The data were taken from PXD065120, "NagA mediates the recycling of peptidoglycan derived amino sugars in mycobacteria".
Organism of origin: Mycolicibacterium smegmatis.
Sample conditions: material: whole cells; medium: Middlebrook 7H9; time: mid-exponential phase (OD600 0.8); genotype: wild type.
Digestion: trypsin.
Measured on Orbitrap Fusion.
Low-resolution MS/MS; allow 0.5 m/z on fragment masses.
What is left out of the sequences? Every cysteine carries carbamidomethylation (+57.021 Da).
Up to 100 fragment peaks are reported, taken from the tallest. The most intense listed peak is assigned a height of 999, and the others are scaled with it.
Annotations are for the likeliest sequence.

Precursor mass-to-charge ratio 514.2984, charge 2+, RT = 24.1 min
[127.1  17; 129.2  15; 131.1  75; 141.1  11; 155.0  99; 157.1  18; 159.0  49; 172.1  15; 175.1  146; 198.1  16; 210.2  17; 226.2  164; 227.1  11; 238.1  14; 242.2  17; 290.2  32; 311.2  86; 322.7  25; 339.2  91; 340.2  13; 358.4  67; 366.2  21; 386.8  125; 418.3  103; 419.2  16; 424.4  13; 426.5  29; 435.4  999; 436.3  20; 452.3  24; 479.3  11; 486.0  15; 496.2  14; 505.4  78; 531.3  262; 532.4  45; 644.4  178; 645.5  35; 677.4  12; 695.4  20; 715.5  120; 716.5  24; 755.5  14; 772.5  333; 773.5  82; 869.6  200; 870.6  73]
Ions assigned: 175.1 = y1+, 290.2 = y2+, 418.3 = y3+, 531.3 = y4+, 644.4 = y5+, 322.7 = y5++, 715.5 = y6+, 358.4 = y6++, 772.5 = y7+, 386.8 = y7++, 869.6 = y8+, 435.4 = y8++, 159.0 = b2+, 366.2 = b5-H2O+, 131.1 = a2+, 505.4 = p-H2O++, 419.2 = y3+ isotope, 532.4 = y4+ isotope, 645.5 = y5+ isotope, 716.5 = y6+ isotope, 773.5 = y7+ isotope, 870.6 = y8+ isotope
Leading candidate: GTPGAIIKDR
Est. probability: 0.99
Formula: C44H78N14O14 | Theoretical neutral mass: 1026.5822 Da | Precursor mass error: +0.1 ppm | Matched intensity: 80% | Bonds covered: 8 of 9 | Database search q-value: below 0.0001 | Protein match: DNA protection during starvation protein (dps, A0R692) | Species: Mycolicibacterium smegmatis